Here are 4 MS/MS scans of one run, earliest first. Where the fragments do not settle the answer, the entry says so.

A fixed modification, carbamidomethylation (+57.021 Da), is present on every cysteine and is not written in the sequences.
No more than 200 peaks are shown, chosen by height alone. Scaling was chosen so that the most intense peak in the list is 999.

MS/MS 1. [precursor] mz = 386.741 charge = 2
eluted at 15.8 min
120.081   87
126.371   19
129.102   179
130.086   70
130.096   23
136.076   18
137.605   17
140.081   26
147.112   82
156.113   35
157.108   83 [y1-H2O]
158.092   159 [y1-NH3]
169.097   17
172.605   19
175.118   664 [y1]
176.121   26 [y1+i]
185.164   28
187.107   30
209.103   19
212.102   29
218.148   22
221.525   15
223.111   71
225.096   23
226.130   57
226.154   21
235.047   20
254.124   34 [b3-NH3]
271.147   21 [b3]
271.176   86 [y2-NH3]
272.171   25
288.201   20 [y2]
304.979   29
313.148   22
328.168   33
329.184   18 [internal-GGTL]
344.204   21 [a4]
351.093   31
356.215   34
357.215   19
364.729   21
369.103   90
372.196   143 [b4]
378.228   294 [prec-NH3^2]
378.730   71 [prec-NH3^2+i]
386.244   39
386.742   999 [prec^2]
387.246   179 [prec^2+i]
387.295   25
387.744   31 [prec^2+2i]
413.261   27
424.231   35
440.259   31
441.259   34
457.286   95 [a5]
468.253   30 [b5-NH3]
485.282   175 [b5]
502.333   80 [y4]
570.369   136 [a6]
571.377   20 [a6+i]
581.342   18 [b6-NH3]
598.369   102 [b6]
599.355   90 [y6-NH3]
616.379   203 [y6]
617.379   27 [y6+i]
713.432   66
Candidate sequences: {"RGGTLLR": "95%"}

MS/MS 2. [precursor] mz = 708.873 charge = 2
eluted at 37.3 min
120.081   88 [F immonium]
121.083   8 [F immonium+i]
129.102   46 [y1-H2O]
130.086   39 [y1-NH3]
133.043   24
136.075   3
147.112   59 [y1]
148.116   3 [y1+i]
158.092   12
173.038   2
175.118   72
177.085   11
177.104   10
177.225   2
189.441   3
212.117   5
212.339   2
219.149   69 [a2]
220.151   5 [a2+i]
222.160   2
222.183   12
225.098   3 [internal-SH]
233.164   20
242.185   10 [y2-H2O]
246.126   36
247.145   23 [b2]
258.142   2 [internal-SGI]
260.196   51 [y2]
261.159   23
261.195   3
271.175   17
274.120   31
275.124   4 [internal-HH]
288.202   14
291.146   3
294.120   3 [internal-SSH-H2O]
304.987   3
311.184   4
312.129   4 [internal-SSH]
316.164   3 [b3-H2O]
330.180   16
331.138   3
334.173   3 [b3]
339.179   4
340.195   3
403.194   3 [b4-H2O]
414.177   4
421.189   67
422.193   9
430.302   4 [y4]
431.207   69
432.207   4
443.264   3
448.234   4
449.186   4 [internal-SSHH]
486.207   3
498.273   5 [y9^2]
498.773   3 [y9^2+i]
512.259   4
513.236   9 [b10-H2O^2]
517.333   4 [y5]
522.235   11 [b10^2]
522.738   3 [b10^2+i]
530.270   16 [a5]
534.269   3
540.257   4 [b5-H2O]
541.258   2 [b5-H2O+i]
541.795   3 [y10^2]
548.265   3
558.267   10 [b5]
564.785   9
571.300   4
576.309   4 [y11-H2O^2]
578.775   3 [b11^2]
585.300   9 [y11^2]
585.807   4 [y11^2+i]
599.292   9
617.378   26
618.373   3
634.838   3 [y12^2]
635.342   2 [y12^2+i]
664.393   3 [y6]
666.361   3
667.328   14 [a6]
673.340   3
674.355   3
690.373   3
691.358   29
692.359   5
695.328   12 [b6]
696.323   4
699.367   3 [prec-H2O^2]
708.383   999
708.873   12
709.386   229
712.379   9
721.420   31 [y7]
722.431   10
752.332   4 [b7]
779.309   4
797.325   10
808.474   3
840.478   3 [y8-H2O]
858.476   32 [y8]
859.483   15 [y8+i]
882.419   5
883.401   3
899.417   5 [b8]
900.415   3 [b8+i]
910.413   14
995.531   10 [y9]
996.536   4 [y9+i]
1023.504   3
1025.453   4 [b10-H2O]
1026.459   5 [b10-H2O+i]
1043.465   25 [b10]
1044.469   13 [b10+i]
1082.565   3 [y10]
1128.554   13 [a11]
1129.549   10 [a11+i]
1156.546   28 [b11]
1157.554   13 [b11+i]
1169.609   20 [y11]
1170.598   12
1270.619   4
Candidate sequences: {"FVSSHHGFSGILK at M+1": "99%"}

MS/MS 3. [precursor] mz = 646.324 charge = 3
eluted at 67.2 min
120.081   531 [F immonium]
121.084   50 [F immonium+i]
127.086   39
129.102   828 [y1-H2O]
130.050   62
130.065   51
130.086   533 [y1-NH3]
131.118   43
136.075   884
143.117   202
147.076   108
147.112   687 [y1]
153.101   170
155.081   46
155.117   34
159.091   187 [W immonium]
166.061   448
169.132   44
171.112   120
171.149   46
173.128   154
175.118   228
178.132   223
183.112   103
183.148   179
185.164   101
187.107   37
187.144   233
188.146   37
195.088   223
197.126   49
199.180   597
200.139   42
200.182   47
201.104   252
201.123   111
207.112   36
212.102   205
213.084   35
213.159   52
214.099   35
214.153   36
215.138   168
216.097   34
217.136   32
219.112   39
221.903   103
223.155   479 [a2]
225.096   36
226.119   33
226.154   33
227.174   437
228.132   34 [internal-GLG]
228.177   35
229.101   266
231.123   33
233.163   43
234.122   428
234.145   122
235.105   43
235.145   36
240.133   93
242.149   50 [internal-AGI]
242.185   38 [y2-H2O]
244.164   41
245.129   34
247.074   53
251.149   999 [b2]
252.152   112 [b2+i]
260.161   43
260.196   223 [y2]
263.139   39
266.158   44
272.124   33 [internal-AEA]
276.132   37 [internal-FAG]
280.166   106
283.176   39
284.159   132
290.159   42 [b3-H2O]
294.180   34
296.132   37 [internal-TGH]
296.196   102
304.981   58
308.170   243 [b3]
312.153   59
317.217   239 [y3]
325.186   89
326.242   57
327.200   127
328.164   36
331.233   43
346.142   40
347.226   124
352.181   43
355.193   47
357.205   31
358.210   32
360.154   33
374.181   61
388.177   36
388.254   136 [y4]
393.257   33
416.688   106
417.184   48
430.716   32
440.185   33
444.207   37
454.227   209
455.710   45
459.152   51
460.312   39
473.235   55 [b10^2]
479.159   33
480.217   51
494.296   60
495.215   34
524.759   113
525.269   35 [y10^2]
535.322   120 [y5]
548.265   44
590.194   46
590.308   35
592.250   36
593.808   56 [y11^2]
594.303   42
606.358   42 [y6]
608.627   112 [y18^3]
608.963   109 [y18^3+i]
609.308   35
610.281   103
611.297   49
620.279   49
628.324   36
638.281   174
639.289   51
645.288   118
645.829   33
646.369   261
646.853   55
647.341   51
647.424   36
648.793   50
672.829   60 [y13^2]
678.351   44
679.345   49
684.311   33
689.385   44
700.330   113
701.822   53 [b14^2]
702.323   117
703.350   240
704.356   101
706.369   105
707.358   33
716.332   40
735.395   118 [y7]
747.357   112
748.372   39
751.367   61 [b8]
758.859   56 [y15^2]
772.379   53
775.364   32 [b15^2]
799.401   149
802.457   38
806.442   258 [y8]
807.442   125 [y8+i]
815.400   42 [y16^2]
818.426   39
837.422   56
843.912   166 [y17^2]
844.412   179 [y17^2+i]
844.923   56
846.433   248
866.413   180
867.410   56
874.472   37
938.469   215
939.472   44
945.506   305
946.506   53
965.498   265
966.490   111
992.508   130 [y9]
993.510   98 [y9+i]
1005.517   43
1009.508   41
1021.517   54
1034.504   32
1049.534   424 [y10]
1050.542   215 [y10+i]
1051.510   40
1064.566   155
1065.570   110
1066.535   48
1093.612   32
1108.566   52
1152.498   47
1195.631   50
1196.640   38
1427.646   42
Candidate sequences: {"LHGLGDTGHGWAEAFAGIK": "99%"}

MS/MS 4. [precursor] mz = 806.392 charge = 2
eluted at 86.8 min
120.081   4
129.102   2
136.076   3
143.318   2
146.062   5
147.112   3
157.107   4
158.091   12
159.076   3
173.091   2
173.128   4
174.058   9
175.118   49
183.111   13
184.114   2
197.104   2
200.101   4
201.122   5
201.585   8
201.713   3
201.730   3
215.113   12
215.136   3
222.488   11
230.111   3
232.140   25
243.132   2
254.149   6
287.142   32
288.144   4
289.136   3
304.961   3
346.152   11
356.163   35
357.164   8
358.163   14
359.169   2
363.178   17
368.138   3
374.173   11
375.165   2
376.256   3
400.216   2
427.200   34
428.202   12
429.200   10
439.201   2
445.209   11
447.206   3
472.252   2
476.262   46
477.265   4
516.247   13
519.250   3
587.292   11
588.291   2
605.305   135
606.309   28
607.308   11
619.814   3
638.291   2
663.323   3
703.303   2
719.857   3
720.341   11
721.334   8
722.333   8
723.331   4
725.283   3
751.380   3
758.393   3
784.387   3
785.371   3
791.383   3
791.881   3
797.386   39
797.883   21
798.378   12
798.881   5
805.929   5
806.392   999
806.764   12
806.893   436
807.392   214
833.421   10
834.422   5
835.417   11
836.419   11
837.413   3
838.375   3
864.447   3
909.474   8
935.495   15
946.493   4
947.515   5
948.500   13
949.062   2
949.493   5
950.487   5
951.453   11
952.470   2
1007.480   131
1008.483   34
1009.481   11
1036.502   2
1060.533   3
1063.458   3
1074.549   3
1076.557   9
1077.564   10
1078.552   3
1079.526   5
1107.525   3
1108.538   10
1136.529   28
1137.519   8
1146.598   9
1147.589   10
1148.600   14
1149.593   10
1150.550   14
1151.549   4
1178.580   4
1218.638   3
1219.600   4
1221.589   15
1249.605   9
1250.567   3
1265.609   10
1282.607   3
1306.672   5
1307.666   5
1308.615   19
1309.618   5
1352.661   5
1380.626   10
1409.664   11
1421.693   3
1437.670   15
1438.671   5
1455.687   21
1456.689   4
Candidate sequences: unassigned

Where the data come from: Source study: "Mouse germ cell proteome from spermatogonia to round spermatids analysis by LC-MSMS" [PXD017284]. Species of origin: Mus musculus. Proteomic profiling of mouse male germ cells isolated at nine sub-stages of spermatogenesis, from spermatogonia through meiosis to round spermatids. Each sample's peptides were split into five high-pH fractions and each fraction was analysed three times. Sample conditions: material: male germ cells; fraction: fraction 5. Cleaved with trypsin. Acquisition details: instrument Q Exactive HF, fragmentation HCD.